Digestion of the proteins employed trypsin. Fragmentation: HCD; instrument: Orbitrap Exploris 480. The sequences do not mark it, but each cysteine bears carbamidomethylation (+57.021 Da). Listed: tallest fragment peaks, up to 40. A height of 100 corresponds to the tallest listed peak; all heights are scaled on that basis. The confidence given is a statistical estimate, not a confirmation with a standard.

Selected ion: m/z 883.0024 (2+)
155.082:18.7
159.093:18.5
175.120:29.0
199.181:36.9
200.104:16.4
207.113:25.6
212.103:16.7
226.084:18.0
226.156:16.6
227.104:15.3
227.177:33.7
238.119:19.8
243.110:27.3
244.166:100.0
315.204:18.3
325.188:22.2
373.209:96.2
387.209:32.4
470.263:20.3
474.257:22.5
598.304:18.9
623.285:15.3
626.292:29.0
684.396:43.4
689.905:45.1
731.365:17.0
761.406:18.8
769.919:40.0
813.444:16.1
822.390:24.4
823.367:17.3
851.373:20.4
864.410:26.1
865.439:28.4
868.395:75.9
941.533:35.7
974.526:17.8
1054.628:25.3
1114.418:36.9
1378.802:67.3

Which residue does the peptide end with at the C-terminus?
Lysine, symbol K.

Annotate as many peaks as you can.
373.209 is y3 +PEK, 474.257 is y4 +T, 684.396 is y6 +PI, 813.444 is y7 +E, 941.533 is y8 +K, 1054.628 is y9 +I, 1378.802 is y12 +PNL, 689.905 is y12^2, 769.919 is y13^2 +C, 227.177 is b2 +IL, 387.209 is b3 +C, 598.304 is b5 +PN, 761.406 is y13-NH3^2, 199.181 is a2, 212.103 is int PN, 227.104 is int EP, 325.188 is int PNL

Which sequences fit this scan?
{"ILCPNLIKEPITPEK": "confident, 98%"}

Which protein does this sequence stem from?
Myosin heavy chain, muscle (A0A8R2QY90), residues 731 to 745; number of other genes with the same peptide: 14.